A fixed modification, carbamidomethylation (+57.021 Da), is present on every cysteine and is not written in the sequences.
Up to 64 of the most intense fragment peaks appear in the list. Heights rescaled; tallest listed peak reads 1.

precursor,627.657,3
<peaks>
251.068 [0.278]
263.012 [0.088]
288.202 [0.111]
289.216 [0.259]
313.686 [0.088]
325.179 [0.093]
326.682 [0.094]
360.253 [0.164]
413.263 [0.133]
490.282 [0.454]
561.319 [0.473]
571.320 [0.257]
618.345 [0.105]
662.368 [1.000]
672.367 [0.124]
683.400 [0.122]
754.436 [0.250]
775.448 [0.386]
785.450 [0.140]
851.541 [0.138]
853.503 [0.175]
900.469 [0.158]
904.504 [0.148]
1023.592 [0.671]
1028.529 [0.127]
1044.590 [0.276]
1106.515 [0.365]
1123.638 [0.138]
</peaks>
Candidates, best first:
#1 MKDGVIADFEITAAMLR: fairly confident, 90%
Modifications: none
Calculated monoisotopic mass: 1879.9536 Da
Bond coverage: 6 of 16
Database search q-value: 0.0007
Protein match: Cell shape-determining protein MreB (mreB, A0A7Y4M679)
Residues: 75-91
Species: Myxococcus xanthus
Measured neutral mass: 1879.949 Da
Termini: one end was not made by the enzyme
Order taken from the database: M1-F9, A14-M15, L16-R17
Annotated peaks:
y2 288.202
y4 490.282
y5 561.319
y6 662.368
y7 775.448
y8 904.504
b10 1106.515

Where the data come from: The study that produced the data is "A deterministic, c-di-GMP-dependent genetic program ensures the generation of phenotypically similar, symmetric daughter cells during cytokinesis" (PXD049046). This sample is of Myxococcus xanthus origin. The sample: material: cells; treatment: biotin 100 µM and cephalexin 35 µg/ml; time: 4 h; medium: 1% CTT liquid medium; extract: streptavidin enrichment of biotinylated proteins, on-bead tryptic digest. Protease for the digest: trypsin. The fragmentation method was HCD, and the measurements were made on Orbitrap Exploris 480.